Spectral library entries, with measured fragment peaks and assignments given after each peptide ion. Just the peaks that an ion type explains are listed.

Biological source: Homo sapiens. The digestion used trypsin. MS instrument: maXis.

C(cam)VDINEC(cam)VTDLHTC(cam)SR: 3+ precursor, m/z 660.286
1719.743 (100.0) "y14"
773.373 (55.6) "y6"
1702.736 (52.7) "y14-NH3"
375.137 (38.5) "b3"
523.229 (37.2) "y4"
1231.523 (32.1) "y10-NH3"
1088.526 (29.7) "y9"
232.111 (27.2) "a2"
689.292 (24.9) "y11++"
495.228 (22.9) "y8++"
422.181 (22.6) "y3"
888.394 (22.4) "y7"
989.447 (19.3) "y8"
746.321 (16.8) "y12++"
731.311 (16.5) "b6"
260.107 (9.6) "b2"
Conf.: firm

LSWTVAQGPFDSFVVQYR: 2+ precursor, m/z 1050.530
1314.652 (100.0) "y11"
1257.637 (49.9) "y10"
1513.735 (46.6) "y13"
569.308 (44.2) "b5-H2O"
1442.723 (43.8) "y12"
658.354 (41.2) "b6"
587.319 (40.0) "b5"
470.245 (36.8) "b4-H2O"
843.436 (35.8) "b8"
768.407 (35.0) "b7-H2O"
565.302 (29.3) "y4"
466.244 (24.1) "y3"
488.248 (22.9) "b4"
786.410 (20.8) "b7"
640.349 (20.4) "b6-H2O"
1899.939 (19.8) "y16"
369.190 (15.9) "b3-H2O"
1425.707 (12.8) "y12-NH3"
1496.733 (8.5) "y13-NH3"
1289.619 (7.6) "b12"
Conf.: firm